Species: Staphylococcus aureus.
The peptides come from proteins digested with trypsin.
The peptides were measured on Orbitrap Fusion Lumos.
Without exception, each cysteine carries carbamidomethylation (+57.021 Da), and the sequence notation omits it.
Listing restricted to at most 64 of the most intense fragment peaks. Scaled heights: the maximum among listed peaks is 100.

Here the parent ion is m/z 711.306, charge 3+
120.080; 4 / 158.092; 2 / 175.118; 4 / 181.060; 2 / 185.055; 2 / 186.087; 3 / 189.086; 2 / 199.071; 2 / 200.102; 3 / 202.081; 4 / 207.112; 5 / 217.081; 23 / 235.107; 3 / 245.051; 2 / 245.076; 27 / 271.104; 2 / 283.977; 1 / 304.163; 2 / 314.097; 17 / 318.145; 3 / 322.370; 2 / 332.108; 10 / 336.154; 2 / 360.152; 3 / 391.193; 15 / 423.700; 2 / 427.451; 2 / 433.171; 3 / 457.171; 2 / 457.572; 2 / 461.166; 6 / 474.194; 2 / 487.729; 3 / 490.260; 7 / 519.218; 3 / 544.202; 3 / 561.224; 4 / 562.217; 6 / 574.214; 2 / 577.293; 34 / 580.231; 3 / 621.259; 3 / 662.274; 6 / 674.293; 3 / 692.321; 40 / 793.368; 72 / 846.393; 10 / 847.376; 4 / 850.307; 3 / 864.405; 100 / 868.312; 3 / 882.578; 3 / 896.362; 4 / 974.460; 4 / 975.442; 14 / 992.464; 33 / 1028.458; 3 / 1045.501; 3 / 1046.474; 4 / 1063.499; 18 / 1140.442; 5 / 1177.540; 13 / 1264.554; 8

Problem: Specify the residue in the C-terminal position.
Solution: Residue: arginine (R).

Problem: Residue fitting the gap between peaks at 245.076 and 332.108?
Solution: It works out to 87.032, which fits serine (S) (residue mass 87.032).

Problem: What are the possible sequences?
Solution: DESFTSNSSNAQATDSVSER (99%)

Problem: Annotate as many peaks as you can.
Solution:
120.080: F immonium
158.092: y1-NH3
175.118: y1
186.087: NA internal
189.086: TS internal
200.102: AQ internal
202.081: SN internal
207.112: SF-CO internal
217.081: a2
235.107: SF internal
245.076: b2
304.163: y2
314.097: b3-H2O
318.145: SFT-H2O internal
332.108: b3
336.154: SFT internal
360.152: SSNA internal
391.193: y3
423.700: y8-H2O^2
461.166: b4-H2O
487.729: y9-H2O^2
490.260: y4
562.217: b5-H2O
577.293: y5
692.321: y6
793.368: y7
846.393: y8-H2O
847.376: y8-NH3
864.405: y8
974.460: y9-H2O
975.442: y9-NH3
992.464: y9
1046.474: y10-NH3
1063.499: y10
1140.442: b11
1177.540: y11

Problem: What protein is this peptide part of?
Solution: Cell division protein FtsZ (ftsZ, P0A031), residues 345 to 364; it is shared, with other genes numbering 1.

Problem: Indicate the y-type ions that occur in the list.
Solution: y1, y2, y3, y4, y5, y6, y7, y8, y9, y10 and y11.

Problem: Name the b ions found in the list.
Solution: b2, b3 and b11.